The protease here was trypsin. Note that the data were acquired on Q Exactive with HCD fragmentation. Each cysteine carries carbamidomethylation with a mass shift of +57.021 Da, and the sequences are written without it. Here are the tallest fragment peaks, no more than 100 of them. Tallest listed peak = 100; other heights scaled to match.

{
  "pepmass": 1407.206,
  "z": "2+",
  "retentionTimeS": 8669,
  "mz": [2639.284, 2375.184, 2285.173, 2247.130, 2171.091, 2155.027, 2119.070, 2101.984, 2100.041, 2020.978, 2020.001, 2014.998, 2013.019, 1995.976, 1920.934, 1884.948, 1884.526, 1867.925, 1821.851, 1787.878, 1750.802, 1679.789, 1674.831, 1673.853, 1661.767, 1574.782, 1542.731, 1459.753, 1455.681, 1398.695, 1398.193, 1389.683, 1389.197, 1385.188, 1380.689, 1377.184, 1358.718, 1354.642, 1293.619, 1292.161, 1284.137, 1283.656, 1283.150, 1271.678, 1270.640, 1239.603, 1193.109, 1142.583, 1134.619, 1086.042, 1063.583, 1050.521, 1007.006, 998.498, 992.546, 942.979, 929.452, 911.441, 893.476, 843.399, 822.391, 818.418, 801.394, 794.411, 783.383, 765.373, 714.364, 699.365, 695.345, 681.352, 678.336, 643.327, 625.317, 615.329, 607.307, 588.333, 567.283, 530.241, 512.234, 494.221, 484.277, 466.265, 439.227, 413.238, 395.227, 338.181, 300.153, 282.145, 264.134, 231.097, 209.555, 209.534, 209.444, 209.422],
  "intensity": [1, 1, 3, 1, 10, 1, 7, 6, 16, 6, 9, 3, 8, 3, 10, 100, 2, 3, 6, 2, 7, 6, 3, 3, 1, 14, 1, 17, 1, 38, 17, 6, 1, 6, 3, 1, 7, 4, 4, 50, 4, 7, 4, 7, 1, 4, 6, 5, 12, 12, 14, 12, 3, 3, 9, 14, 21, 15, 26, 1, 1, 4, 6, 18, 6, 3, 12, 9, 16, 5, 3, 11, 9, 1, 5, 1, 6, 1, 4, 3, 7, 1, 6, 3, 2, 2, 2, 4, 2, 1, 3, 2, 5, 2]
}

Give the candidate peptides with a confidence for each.
TEPTTLASQPNVDTSHAAVVVQQTYR
Match probability: 99%

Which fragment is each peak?
1884.95 is y17; 1292.16 is y24(2+); 1398.70 is p-NH3(2+); 893.48 is y7; 929.45 is b9; 794.41 is y6; 1459.75 is y13; 1398.19 is p-H2O(2+); 695.35 is y5; 2100.04 is y19; 911.44 is b18(2+); 1574.78 is y14; 942.98 is y17(2+); 1063.58 is y9; 714.36 is b7; 1086.04 is y20(2+); 1134.62 is y10; 1050.52 is y19(2+); 643.33 is b6; 2171.09 is y20; 1920.93 is b19; 992.55 is y8; 2020.00 is b20; 625.32 is b6-H2O; 2013.02 is y18; 1750.80 is b17; 1271.68 is y11; 484.28 is int PTTLA; 1358.72 is y12; 2119.07 is b21; 1283.66 is y24-NH3(2+); 567.28 is y4; 1679.79 is b16; 1821.85 is b18; 783.38 is b8-H2O; 439.23 is y3; 1193.11 is y22(2+); 801.39 is b8; 1142.58 is y21(2+); 1239.60 is b12; 1354.64 is b13; 1283.15 is y24-H2O(2+); 512.23 is b5-H2O; 998.50 is y18-NH3(2+); 413.24 is int PTTL; 1995.98 is y18-NH3; 1673.85 is y15; 1867.93 is y17-NH3; 1007.01 is y18(2+); 338.18 is y2; 1787.88 is y16; 300.15 is a3; 231.10 is b2; 2639.28 is b25; 530.24 is b5; 615.33 is a6; 2375.18 is b23; 2247.13 is b22; 1661.77 is b16-H2O; 1455.68 is b14; 1542.73 is b15

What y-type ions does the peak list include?
y2, y3, y4, y5, y6, y7, y8, y9, y10, y11, y12, y13, y14, y15, y16, y17, y18, y19, y20, y21, y22 and y24.

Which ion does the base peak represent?
The peak at m/z 1884.948 is the ion y17, which here means the last 17 residues (PNVDTSHAAVVVQQTYR), charge 1+.